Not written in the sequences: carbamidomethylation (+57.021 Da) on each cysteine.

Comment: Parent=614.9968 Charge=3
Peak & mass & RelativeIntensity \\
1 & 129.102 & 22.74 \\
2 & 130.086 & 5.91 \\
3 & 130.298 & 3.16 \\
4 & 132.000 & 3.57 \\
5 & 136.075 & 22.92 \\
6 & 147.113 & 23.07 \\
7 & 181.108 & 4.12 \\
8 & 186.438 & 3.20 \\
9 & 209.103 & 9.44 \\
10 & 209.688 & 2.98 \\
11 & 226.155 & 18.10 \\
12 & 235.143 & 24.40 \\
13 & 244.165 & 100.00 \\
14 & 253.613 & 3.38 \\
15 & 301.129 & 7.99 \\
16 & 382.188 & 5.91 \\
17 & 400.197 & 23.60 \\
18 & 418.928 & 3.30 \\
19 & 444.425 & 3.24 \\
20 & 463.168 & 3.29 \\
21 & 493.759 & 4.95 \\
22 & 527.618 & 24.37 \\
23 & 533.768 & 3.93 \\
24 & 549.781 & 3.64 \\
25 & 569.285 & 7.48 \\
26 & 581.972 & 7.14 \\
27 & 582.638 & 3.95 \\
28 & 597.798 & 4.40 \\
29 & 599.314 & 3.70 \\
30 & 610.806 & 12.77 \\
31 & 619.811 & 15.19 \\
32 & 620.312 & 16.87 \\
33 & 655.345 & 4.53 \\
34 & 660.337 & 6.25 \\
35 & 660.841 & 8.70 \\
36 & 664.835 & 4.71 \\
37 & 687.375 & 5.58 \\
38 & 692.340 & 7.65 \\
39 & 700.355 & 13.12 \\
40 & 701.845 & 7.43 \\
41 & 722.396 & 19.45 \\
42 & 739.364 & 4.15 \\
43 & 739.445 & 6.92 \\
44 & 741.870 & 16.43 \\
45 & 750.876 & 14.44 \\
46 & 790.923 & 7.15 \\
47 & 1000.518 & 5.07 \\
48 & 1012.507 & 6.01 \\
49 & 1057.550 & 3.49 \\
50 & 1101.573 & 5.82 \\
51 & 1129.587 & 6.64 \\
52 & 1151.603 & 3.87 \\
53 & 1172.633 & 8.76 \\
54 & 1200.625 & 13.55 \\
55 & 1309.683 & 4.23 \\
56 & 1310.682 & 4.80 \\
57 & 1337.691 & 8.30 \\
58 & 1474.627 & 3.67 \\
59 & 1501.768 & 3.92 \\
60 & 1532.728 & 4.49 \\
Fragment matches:
147.11  y1 +K
244.17  y2 +P
722.40  y13^2+
790.92  y14^2+ +H
527.62  y14^3+
581.97  y15^3+ +Y
400.20  b3 +VYH
549.78  b9^2+
599.31  b10^2+ +V
664.84  b11^2+ +M
700.36  b12^2+ +A
750.88  b13^2+ +T
129.10  y1-H2O
130.09  y1-NH3
226.16  y2-H2O
382.19  b3-H2O
741.87  b13-H2O^2+
235.14  a2
181.11  int(HA-CO)
209.10  int(HA)
301.13  int(YH)
136.08  immonium Y
Assignment: VYHATCLRPVMATVPK
ID confidence: 99%
Could also be: -
Monoisotopic mass: 1841.9644 Da | Protein: Histone-lysine N-methyltransferase 2C-like (LOC113500809, A0A7E5W9Z4) | Protein positions: 454-469 | Organism: Trichoplusia ni | Observed mass: 1841.969 Da | Order not fixed by the main ion series: A4-P9

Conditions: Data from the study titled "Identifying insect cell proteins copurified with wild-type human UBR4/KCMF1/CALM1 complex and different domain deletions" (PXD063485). This one is from Trichoplusia ni. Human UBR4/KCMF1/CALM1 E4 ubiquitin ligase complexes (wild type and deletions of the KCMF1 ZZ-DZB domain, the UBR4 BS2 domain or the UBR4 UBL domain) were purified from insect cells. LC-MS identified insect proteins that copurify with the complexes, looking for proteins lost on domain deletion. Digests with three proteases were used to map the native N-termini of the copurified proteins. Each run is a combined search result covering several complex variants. Sample details: strain: High Five cells; material: purified recombinant human UBR4/KCMF1/CALM1 complex with copurified insect proteins; extract: HisTrap affinity and size-exclusion purification. Digested with trypsin. Recorded with HCD fragmentation (instrument: Orbitrap Exploris 480).